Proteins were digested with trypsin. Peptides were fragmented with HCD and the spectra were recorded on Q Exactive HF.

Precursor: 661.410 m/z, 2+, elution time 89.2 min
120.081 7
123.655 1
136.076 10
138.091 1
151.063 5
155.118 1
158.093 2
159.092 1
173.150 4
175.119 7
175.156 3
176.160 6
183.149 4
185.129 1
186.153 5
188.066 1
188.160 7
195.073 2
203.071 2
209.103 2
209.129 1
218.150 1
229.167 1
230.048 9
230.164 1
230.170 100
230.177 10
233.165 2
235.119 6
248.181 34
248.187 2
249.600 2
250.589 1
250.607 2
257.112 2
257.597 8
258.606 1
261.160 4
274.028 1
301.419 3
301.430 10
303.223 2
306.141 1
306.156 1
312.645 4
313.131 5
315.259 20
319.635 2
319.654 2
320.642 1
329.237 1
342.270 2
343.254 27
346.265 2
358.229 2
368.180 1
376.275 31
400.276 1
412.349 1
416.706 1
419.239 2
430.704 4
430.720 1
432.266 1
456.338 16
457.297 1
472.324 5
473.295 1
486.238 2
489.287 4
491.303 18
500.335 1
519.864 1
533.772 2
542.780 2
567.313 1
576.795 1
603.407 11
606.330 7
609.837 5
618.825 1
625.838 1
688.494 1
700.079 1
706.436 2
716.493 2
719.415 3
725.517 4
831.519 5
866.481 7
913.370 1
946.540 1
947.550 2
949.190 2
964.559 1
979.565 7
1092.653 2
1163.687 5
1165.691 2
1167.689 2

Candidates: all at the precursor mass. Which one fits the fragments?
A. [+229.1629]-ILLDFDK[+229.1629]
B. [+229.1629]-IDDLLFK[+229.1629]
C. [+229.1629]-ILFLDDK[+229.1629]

Choice C, [+229.1629]-ILFLDDK[+229.1629]. Matched b and y ions by option: 8 for A, 4 for B and 12 for C.

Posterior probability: 99%
Labelled peaks: 120.081 = imm. F | 230.170 = cleaved tag | 315.259 = a(1) | 343.254 = b(1) | 376.275 = y(1) | 456.338 = b(2) | 473.295 = y(2)-H2O | 491.303 = y(2) | 603.407 = b(3) | 606.330 = y(3) | 688.494 = a(4) | 716.493 = b(4) | 719.415 = y(4) | 831.519 = b(5) | 866.481 = y(5) | 946.540 = b(6) | 979.565 = y(6)